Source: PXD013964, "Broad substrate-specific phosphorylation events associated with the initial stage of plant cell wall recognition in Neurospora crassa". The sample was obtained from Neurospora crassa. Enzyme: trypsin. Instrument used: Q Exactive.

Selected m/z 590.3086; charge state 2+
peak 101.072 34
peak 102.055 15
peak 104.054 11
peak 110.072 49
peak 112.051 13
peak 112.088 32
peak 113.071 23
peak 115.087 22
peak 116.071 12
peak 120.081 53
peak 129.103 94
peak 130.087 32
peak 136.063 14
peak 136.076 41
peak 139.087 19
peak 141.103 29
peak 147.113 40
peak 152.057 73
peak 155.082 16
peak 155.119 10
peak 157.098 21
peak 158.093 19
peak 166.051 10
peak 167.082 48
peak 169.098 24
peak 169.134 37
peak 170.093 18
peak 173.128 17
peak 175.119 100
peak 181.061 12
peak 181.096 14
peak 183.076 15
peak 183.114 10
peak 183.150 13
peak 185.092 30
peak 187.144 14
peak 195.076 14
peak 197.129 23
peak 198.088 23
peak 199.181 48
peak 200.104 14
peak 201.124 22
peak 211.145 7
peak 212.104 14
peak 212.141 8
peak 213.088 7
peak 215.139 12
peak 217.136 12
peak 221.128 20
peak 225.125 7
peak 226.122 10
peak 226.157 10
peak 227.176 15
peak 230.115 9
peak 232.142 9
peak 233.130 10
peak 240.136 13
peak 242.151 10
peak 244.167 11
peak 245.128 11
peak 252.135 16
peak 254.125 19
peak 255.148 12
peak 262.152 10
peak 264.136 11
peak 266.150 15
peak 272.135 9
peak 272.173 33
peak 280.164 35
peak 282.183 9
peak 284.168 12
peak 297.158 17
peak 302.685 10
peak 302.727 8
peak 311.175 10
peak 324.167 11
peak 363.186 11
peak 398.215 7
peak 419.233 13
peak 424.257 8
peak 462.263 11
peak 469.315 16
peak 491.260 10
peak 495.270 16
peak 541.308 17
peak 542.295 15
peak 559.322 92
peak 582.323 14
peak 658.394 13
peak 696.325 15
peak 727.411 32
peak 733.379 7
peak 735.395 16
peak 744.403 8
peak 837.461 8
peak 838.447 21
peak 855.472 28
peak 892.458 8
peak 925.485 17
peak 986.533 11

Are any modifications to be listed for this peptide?
Yes. On the peptide: phosphorylation on S4.

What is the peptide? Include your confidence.
* LLQS(+79.97)VPSLSR	99%

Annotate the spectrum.
Imm-Q 101.072
Imm-R-NH3 112.088
y1-NH3 158.093
y1 175.119
a2 199.181
b2 227.176
y2-NH3 245.128
y2 262.152
y5^2 280.164
b4-H3PO4 424.257
y5-H2O 541.308
y5-NH3 542.295
y5 559.322
y6 658.394
y7-H3PO4 727.411
y8-H3PO4 855.472

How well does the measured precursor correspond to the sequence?
Expected m/z 590.3103; deviation -2.9 ppm.

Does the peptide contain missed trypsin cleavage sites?
Zero.

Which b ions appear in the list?
b2.